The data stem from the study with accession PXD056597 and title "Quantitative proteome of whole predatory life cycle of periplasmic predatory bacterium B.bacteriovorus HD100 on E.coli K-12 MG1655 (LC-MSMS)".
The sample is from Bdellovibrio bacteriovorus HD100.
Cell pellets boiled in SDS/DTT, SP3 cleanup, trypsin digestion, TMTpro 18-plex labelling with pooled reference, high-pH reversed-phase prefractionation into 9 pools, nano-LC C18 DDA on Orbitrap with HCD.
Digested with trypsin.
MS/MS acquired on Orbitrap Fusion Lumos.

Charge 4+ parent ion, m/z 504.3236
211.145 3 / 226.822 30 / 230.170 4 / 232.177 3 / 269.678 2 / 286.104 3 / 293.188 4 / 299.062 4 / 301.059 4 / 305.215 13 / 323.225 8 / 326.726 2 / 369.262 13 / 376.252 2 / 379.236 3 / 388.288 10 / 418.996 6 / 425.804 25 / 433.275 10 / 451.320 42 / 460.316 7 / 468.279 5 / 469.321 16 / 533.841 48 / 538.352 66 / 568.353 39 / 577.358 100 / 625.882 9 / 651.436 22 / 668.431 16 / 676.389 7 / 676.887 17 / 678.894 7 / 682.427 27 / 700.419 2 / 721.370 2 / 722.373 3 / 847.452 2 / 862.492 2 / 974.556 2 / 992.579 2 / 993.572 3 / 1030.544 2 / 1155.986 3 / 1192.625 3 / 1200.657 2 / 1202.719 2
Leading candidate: (+304.21)-K(+304.21)ISESPLLSK(+304.21) (prob. 99%)
PTMs: a TMTpro tag on the N-terminus, a TMTpro tag on K1 and a TMTpro tag on K10 | Elemental formula: C73[13C]21H163N15[15N]6O25 | Theoretical neutral mass: 2013.2656 Da | Source protein: Adventurous gliding motility protein X (aglX, Q6MRA9) | Location: 105-114 | Observed mass: 2013.265 Da
Assignments:
211.145 3 [internal PL] / 226.822 30 [n/a] / 230.170 4 [n/a] / 232.177 3 [n/a] / 269.678 2 [y(2)++] / 286.104 3 [n/a] / 293.188 4 [n/a] / 299.062 4 [n/a] / 301.059 4 [n/a] / 305.215 13 [intact tag] / 323.225 8 [n/a] / 326.726 2 [n/a] / 369.262 13 [b(1)++] / 376.252 2 [n/a] / 379.236 3 [n/a] / 388.288 10 [n/a] / 418.996 6 [n/a] / 425.804 25 [b(2)++] / 433.275 10 [n/a] / 451.320 42 [y(1)] / 460.316 7 [b(3)-H2O++] / 468.279 5 [n/a] / 469.321 16 [b(3)++] / 533.841 48 [b(4)++] / 538.352 66 [y(2)] / 568.353 39 [b(5)-H2O++] / 577.358 100 [b(5)++] / 625.882 9 [b(6)++] / 651.436 22 [y(3)] / 668.431 16 [n/a] / 676.389 7 [n/a] / 676.887 17 [n/a] / 678.894 7 [n/a] / 682.427 27 [b(7)++] / 700.419 2 [n/a] / 721.370 2 [n/a] / 722.373 3 [n/a] / 847.452 2 [n/a] / 862.492 2 [n/a] / 974.556 2 [n/a] / 992.579 2 [n/a] / 993.572 3 [n/a] / 1030.544 2 [n/a] / 1155.986 3 [n/a] / 1192.625 3 [n/a] / 1200.657 2 [n/a] / 1202.719 2 [n/a]